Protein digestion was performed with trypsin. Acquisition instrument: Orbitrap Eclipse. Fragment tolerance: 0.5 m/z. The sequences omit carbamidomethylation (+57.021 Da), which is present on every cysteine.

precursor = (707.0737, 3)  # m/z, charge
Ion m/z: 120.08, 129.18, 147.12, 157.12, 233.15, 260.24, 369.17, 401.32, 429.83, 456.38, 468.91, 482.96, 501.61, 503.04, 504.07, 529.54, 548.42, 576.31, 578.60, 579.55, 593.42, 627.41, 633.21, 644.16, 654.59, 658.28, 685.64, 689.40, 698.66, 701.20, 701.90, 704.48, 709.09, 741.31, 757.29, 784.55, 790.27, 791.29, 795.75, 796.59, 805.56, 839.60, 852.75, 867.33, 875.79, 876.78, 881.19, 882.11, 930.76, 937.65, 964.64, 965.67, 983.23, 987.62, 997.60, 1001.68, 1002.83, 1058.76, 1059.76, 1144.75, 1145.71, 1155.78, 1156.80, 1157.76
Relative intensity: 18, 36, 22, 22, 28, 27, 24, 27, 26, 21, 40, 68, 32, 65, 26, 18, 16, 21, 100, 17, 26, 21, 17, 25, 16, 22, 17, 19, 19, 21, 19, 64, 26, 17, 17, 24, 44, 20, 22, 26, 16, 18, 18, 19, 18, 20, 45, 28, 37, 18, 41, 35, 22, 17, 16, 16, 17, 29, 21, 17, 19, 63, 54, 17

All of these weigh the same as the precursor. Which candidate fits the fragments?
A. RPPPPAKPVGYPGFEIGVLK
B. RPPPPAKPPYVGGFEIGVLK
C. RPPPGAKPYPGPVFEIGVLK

Option C: RPPPGAKPYPGPVFEIGVLK. The counts of b and y ions that match are 10 for A, 9 for B and 19 for C.

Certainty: 0.99
Interpreted peaks: 147.12 (y1), 260.24 (y2), 529.54 (y5), 805.56 (y7), 1001.68 (y9), 501.61 (y9^2), 1058.76 (y10), 1155.78 (y11), 578.60 (y11^2), 576.31 (b6), 704.48 (b7), 401.32 (b8^2), 964.64 (b9), 482.96 (b9^2), 852.75 (b16^2), 881.19 (b17^2), 930.76 (b18^2), 784.55 (b8-17), 548.42 (a6), 129.18 (a1 or y1-18), 701.20 (p-18^3), 120.08 (Imm-F), 1059.76 (y10 M+1), 1156.80 (y11 M+1)